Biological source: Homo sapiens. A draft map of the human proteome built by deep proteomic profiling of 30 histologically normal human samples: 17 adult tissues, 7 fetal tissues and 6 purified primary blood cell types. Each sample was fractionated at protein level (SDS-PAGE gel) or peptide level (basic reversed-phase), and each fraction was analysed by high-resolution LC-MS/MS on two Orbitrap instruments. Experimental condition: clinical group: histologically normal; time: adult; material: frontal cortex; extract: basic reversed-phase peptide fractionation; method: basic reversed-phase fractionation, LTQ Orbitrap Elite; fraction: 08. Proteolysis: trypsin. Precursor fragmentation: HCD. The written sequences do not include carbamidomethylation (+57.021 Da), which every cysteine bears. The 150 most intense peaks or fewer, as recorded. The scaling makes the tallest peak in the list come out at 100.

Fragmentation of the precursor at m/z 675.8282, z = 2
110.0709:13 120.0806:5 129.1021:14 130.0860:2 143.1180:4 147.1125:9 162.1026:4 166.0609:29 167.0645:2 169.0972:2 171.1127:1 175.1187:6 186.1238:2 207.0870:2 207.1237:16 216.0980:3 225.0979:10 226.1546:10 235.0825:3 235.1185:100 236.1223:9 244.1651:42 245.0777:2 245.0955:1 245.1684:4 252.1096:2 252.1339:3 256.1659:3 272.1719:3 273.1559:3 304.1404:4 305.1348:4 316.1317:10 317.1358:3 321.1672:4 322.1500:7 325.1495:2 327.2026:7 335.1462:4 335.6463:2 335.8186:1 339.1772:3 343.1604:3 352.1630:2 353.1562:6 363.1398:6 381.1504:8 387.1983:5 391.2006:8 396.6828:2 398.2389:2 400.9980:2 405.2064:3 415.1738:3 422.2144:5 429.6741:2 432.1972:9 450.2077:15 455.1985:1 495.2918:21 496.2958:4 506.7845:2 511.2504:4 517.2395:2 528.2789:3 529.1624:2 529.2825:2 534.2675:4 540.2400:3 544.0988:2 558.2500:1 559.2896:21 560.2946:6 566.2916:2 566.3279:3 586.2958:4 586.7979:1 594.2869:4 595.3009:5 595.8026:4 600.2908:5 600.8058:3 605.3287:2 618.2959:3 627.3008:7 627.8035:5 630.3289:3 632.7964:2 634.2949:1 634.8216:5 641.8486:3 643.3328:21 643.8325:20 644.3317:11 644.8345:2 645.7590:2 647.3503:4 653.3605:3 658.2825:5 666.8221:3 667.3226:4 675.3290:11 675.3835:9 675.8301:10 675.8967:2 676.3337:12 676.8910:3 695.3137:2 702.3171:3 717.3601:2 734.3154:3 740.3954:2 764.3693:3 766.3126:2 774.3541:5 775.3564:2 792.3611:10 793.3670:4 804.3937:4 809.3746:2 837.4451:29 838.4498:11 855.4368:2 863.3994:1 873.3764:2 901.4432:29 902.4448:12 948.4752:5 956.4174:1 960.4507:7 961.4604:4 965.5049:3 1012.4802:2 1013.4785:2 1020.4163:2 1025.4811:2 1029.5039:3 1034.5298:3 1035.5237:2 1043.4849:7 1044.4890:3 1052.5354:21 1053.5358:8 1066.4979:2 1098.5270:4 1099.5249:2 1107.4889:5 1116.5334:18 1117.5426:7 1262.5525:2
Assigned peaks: 110.0709 -> H immonium; 129.1021 -> y1-H2O; 130.0860 -> y1-NH3; 147.1125 -> y1; 169.0972 -> int. AP; 207.0870 -> int. HS-H2O; 207.1237 -> a2; 216.0980 -> int. SQ; 225.0979 -> int. HS; 226.1546 -> y2-H2O; 235.1185 -> b2; 236.1223 -> b2 13C; 244.1651 -> y2; 245.0955 -> int. M(ox)P; 245.1684 -> y2 13C; 304.1404 -> b3-H2O; 316.1317 -> int. PAM(ox); 317.1358 -> int. PAM(ox) 13C; 322.1500 -> b3; 327.2026 -> y3-CH4SO; 335.1462 -> int. HSQ-H2O; 343.1604 -> int. PSSA; 352.1630 -> b7-H2O²⁺; 353.1562 -> int. HSQ; 391.2006 -> y3; 396.6828 -> b8²⁺; 398.2389 -> y4-CH4SO; 422.2144 -> a4; 432.1972 -> b4-H2O; 450.2077 -> b4; 495.2918 -> y5-CH4SO; 496.2958 -> y5-CH4SO 13C; 511.2504 -> int. PSSAPA; 559.2896 -> y5; 560.2946 -> y5 13C; 566.3279 -> y6-CH4SO; 595.3009 -> y12-CH4SO²⁺; 595.8026 -> y12-CH4SO²⁺ 13C; 618.2959 -> y12-H2O²⁺; 627.3008 -> y12²⁺; 627.8035 -> y12²⁺ 13C; 630.3289 -> y6; 634.2949 -> b6; 653.3605 -> y7-CH4SO; 666.8221 -> precursor-H2O²⁺; 667.3226 -> precursor-H2O²⁺ 13C; 675.8301 -> precursor²⁺; 676.3337 -> precursor²⁺ 13C; 717.3601 -> y7; 740.3954 -> y8-CH4SO; 764.3693 -> a8; 774.3541 -> b8-H2O; 775.3564 -> b8-H2O 13C; 792.3611 -> b8; 793.3670 -> b8 13C; 804.3937 -> y8; 837.4451 -> y9-CH4SO; 838.4498 -> y9-CH4SO 13C; 901.4432 -> y9; 902.4448 -> y9 13C; 960.4507 -> b10; 961.4604 -> b10 13C; 965.5049 -> y10-CH4SO; 1012.4802 -> y10-NH3; 1013.4785 -> y10-NH3 13C; 1029.5039 -> y10; 1043.4849 -> b11-CH4SO; 1044.4890 -> b11-CH4SO 13C; 1052.5354 -> y11-CH4SO; 1053.5358 -> y11-CH4SO 13C; 1098.5270 -> y11-H2O; 1099.5249 -> y11-H2O 13C; 1107.4889 -> b11; 1116.5334 -> y11; 1117.5426 -> y11 13C
Peptide call: PHSQPSSAPAM(ox)PK [0.99]
Formula: C57H91N17O19S
Calculated mass: 1349.6398 Da
Precursor mass error: +1.5 ppm
Explained intensity: 69%
Species: Homo sapiens